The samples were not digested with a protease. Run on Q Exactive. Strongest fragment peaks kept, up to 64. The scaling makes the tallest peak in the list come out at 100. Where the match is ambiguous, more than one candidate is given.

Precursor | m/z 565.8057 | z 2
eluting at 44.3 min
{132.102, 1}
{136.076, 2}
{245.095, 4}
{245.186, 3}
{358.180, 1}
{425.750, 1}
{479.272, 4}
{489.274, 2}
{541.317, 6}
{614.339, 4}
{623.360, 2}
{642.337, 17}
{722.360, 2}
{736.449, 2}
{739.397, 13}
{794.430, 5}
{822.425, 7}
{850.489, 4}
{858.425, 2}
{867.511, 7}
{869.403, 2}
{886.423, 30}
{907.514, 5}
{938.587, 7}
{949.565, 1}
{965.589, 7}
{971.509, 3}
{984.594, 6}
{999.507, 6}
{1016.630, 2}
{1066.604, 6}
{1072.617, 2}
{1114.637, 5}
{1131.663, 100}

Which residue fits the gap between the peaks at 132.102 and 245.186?
Difference 113.084, in line with leucine or isoleucine (L/I) (residue mass 113.084).

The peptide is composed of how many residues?
9 residues long.

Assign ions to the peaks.
132.102 = y1 | 245.186 = y2 | 489.274 = y4 | 479.272 = b4 | 642.337 = b5 | 886.423 = b7 | 999.507 = b8 | 722.360 = b6-NH3 | 822.425 = b7-CH4SO | 869.403 = b7-NH3 | 614.339 = a5 | 858.425 = a7 | 971.509 = a8 | 358.180 = PM(ox)I internal | 136.076 = imm(Y)

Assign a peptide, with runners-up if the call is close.
1. RPPQYPM(ox)IL (99%)

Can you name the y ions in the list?
y1, y2 and y4.

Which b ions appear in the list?
b4, b5, b7 and b8.